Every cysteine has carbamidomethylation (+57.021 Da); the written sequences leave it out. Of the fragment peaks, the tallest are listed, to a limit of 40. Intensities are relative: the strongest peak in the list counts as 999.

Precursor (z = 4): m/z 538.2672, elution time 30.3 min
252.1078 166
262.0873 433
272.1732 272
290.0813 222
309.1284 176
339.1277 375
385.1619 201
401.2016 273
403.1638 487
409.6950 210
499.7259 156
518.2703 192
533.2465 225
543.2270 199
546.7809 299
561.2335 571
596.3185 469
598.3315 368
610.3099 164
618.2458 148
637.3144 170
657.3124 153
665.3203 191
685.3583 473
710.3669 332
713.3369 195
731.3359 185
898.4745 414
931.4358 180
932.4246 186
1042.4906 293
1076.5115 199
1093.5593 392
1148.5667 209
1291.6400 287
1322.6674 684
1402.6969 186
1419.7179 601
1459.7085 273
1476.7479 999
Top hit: CELTGIGPMVGHNVSHSNIK, probability 99%
Calculated monoisotopic mass: 2149.0408 Da | Error: -0.5 ppm | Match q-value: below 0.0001 | Precursor neutral mass: 2149.040 Da | Residues whose order the peaks leave open: C1-E2, T4-G5, N13-V14, H16-K20
Peak assignments: y5 (598.33); y6 (685.36); y8 (898.47); y9++ (518.27); y10++ (546.78); y11++ (596.32); y12 (1322.67); y13 (1419.72); y13++ (710.37); y14 (1476.75); b2 (290.08); b3 (403.16); b5 (561.23); b7 (731.34); y13-NH3 (1402.70); y14-NH3 (1459.71); b5-H2O (543.23); b7-H2O (713.34); a2 (262.09); internal HN (252.11); internal GHN (309.13); internal ELTG (401.20)

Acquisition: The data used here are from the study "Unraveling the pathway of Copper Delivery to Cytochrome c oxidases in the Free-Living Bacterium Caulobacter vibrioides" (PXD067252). Organism of origin: Caulobacter vibrioides NA1000. The proteins were cleaved with trypsin. The experiment used timsTOF Pro as its mass spectrometer.